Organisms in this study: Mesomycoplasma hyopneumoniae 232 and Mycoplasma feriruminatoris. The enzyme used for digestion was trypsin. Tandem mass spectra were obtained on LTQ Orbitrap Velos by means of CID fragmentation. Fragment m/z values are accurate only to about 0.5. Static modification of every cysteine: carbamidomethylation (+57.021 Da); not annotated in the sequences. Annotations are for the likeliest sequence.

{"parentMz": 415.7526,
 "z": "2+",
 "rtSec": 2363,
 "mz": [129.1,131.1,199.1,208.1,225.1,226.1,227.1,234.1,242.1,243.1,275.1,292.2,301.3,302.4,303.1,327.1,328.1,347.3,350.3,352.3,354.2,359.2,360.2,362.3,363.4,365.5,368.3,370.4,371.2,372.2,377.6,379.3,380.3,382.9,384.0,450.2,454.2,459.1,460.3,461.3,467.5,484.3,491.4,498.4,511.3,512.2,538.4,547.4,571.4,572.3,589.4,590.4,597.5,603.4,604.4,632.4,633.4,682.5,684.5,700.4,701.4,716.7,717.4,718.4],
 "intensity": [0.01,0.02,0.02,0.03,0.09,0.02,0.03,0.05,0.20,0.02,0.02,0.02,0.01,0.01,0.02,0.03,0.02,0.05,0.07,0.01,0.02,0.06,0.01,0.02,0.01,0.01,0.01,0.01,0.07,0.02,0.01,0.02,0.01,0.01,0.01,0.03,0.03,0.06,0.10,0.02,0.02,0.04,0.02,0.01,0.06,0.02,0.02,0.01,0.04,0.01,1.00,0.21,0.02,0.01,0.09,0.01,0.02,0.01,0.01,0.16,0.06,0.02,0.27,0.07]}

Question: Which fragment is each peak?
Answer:
225.1 b2-NH3
234.1 y2
242.1 b2
347.3 y3
354.2 b3-NH3
359.2 y6++
371.2 b3
372.2 b3 isotope
460.3 y4
461.3 y4 isotope
484.3 b4
571.4 y5-H2O
589.4 y5
590.4 y5 isotope
700.4 y6-NH3
701.4 y6-NH3 isotope
717.4 y6
718.4 y6 isotope

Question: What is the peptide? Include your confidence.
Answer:
1. IQEILSK: 90%

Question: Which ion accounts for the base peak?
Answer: The ion observed at m/z 589.4 is y5. It represents the last 5 residues (EILSK), charge 1+.

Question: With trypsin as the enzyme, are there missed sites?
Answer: None present.